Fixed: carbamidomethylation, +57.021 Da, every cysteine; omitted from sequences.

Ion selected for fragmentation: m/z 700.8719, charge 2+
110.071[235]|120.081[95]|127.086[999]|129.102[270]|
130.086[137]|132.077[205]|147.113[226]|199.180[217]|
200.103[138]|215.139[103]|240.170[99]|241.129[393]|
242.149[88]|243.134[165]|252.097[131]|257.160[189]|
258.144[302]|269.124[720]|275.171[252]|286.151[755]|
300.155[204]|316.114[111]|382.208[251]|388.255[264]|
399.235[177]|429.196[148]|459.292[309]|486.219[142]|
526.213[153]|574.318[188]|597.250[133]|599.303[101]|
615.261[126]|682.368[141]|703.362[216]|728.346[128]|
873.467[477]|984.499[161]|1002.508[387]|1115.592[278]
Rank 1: [Carbamyl]-NKLEGLEDALQK - 99%
Calculated mass: 1399.7307 Da
Cleavages seen: 9 of 11
Observed mass: 1399.729 Da
Order taken from the database: N1-K2, G5-L6
Labelled peaks: {"y1": 147.113, "y2": 275.171, "y3": 388.255, "y4": 459.292, "y5": 574.318, "y6": 703.362, "y8": 873.467, "y9": 1002.508, "y10": 1115.592, "b2": 286.151, "b3": 399.235, "y1-H2O": 129.102, "y1-NH3": 130.086, "y2-H2O": 257.160, "y2-NH3": 258.144, "y9-H2O": 984.499, "b2-NH3": 269.124, "b3-NH3": 382.208, "LE-CO internal": 215.139, "LQ internal": 242.149, "LE internal": 243.134, "LEG internal": 300.155, "EDA internal": 316.114, "EGLE internal": 429.196}

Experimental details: The sample comes from Homo sapiens. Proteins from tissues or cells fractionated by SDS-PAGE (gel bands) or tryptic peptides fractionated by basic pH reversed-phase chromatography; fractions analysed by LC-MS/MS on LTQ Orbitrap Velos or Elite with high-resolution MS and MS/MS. Proteolytic enzyme: trypsin. Fragmentation was done with HCD.